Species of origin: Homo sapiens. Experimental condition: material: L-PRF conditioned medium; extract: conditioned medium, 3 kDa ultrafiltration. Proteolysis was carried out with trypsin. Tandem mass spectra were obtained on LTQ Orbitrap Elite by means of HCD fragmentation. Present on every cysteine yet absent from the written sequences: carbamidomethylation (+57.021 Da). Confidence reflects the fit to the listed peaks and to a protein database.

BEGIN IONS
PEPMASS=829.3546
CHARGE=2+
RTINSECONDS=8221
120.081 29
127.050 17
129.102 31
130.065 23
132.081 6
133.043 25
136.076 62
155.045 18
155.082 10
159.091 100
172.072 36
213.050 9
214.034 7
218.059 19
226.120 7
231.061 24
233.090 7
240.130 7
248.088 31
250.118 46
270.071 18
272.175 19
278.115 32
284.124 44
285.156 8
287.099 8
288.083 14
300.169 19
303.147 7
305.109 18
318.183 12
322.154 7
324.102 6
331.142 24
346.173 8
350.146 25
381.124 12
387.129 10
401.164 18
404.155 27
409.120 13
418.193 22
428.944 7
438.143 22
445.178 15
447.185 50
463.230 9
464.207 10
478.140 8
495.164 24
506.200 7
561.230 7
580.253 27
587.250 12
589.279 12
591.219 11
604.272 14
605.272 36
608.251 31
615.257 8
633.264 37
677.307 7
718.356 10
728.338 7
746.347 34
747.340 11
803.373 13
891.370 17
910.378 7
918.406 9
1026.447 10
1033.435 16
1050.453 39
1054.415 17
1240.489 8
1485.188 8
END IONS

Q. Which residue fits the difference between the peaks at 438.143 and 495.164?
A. The residue mass of glycine (G) is 57.021, which matches the gap of 57.021.

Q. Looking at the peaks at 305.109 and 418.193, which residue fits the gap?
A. The spacing of 113.084 matches leucine or isoleucine (L/I), whose residue mass is 113.084.

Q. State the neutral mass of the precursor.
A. With 1.00728 as the proton mass, (m/z − 1.00728) × 2 = 1656.695 Da.

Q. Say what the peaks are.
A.
248.088: y2 +ND
305.109: y3 +G
418.193: y4 +L
604.272: y5 +W
1050.453: y9
278.115: b2 +NY
438.143: b3 +C
495.164: b4 +G
608.251: b5 +L
891.370: b8 +PGE
1054.415: b9 +Y
231.061: y2-NH3
287.099: y3-H2O
288.083: y3-NH3
401.164: y4-NH3
587.250: y5-NH3
1033.435: y9-NH3
478.140: b4-NH3
591.219: b5-NH3
250.118: a2
580.253: a5
155.082: internal PG
172.072: internal GN
218.059: internal CG
272.175: internal WL-CO
284.124: internal PGE
285.156: internal LGN
300.169: internal WL
324.102: internal YC
331.142: internal CGL
381.124: internal YCG
447.185: internal PGEY
633.264: internal PGEYW
746.347: internal PGEYWL
133.043: C(cam) immonium
136.076: Y immonium
159.091: W immonium

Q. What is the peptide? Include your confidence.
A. {"NYCGLPGEYWLGND": 0.99}

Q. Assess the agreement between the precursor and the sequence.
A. The theoretical m/z is 829.3512, which gives an error of +4.1 ppm.

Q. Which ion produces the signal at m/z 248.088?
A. At m/z 248.088: y2, corresponding to the last 2 residues (ND), charge 1+.